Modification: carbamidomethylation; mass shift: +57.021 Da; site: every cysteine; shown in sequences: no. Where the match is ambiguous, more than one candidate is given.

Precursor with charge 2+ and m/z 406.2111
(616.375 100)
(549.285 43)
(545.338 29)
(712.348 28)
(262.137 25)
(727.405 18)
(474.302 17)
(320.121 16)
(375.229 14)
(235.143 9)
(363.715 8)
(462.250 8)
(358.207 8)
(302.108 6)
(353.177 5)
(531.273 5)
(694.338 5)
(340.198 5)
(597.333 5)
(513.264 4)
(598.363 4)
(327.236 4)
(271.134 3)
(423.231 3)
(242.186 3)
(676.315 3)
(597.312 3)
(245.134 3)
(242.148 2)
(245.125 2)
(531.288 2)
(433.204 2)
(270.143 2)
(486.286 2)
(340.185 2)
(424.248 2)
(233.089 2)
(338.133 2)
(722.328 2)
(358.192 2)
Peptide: VYSSIKD
Confidence: confident, 99%
Modifications: none
Elemental formula: C36H58N8O13
Theoretical neutral mass: 810.4123 Da
Mass error: -5.8 ppm
Explained intensity: 39%
Bond coverage: 5 of 6
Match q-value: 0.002
Termini: one end was not made by the enzyme
Peak labels: a2 at 235.14, b2-H2O at 245.13, y2 at 262.14, internal YSS-H2O at 320.12, internal YSS at 338.13, y3-NH3 at 358.19, y3 at 375.23, y4 at 462.25, y5-H2O at 531.27, y5 at 549.29, y6-H2O at 694.34, y6 at 712.35

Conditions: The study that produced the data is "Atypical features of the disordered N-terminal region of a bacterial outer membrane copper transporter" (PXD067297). Sample organism: Caulobacter vibrioides NA1000. Sample details: strain: NA1000; medium: PYE. Proteins were cut into peptides with trypsin. The instrument used was timsTOF Pro.